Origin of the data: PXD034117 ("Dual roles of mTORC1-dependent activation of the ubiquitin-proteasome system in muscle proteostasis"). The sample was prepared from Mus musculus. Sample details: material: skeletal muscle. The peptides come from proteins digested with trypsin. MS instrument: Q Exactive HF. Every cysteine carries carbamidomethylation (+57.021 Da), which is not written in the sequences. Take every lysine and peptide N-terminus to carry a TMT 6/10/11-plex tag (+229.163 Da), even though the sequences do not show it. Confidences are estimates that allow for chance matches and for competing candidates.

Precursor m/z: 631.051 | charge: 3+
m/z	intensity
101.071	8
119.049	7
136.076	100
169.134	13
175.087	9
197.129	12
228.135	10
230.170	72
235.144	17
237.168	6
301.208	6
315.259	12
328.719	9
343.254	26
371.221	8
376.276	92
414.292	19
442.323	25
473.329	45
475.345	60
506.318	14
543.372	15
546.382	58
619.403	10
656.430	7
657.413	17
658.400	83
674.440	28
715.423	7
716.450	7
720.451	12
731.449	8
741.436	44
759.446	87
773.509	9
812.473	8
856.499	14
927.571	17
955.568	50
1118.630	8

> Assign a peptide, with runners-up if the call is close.
LVTDTPVYVQAVK
ID confidence: firm, 99%

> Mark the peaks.
y1 376.276
y2 475.345
y3 546.382
y4 674.440
y5 773.509
b1 343.254
b2 442.323
b3 543.372
b4 658.400
b5 759.446
b6 856.499
b7 955.568
b8 1118.630
y4-H2O 656.430
y4-NH3 657.413
b5-H2O 741.436
a1 315.259
a5 731.449
a7 927.571
int PV-CO 169.134
int PV 197.129
int VQ 228.135
imm(Q) 101.071
imm(Y) 136.076
tag ion 230.170

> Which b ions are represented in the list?
b1, b2, b3, b4, b5, b6, b7 and b8.